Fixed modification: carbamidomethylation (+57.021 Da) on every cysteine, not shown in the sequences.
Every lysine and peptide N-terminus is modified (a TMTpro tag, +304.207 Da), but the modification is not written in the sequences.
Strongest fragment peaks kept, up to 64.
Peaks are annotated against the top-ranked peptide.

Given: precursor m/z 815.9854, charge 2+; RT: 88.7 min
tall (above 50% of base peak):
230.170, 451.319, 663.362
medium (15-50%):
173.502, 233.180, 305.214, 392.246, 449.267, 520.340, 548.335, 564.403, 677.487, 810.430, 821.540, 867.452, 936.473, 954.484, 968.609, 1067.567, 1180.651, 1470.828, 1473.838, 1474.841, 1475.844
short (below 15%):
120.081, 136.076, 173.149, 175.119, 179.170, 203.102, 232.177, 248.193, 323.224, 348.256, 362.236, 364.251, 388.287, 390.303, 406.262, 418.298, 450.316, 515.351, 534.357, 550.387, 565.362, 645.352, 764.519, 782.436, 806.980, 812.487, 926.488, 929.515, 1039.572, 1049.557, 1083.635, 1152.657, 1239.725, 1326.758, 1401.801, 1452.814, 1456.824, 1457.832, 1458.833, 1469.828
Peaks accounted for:
451.319	y1 +K
564.403	y2 +L
677.487	y3 +L
764.519	y4 +S
821.540	y5 +G
968.609	y6 +F
1083.635	y7 +D
1239.725	y9 +GV
392.246	b1 +S
449.267	b2 +G
548.335	b3 +V
663.362	b4 +D
810.430	b5 +F
867.452	b6 +G
954.484	b7 +S
1067.567	b8 +L
1180.651	b9 +L
645.352	b4-H2O
936.473	b7-H2O
1049.557	b8-H2O
364.251	a1
520.340	a3
782.436	a5
926.488	a7
1039.572	a8
1152.657	a9
806.980	p-H2O 2+
120.081	Imm-F
305.214	tag ion
Proposed sequence: SGVDFGSLLK
Match probability: 0.99
Molecular formula: C62[13C]14H125N13[15N]4O21; Monoisotopic mass: 1629.9587 Da; Precursor error: -1.5 ppm; Intensity explained: 64%; Species: Rattus norvegicus; Observed mass: 1629.956 Da

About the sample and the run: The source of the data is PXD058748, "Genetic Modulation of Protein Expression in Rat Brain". Sample from Rattus norvegicus. The sample: material: whole brain. The proteins had been digested by trypsin. Recorded with HCD fragmentation (instrument: Orbitrap Fusion).